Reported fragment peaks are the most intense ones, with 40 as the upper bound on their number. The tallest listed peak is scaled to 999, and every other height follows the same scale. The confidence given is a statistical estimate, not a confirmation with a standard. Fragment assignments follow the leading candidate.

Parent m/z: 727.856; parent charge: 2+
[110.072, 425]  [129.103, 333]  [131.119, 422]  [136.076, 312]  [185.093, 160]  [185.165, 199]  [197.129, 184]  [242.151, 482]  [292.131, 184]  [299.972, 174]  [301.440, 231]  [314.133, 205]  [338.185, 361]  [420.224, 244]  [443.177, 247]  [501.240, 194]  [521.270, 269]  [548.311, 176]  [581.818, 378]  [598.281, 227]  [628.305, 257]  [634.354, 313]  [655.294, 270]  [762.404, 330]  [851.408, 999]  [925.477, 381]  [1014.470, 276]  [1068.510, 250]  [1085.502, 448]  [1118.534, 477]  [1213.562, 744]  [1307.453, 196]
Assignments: {"y10": 1213.562, "b2": 242.151, "b9-H2O": 1118.534, "y9": 1085.502, "y8": 925.477, "y7": 762.404, "y6": 634.354, "imm Y": 136.076, "y5": 521.270, "y4": 420.224, "y10-H2O++": 598.281, "int YQ": 292.131}
Candidate: LQQC(+57.02)YQLTTSGR (almost certain)
Modified residues: carbamidomethylation on C4 | Calculated mass: 1453.6984 Da | Intensity explained: 43% | Bond coverage: 7 of 11 | Protein match: Coatomer subunit alpha (copa, Q6DRK5) | Residues: 1010-1021 | Protein's organism: Danio rerio | Residues whose order the peaks leave open: L1-Q2, T9-R12
Probable second peptide in the scan: SPEEYPVYGQC(+57.02)K (2+, m/z 728.82): b2 185.093, b3 314.133, b4 443.177, y5 655.294, y7 851.408, y8 1014.470

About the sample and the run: Species of origin: Danio rerio. Conditions of this sample: material: gastrointestinal tract. The protein sample was treated with trypsin for digestion. Fragmentation: HCD; instrument: Q Exactive HF.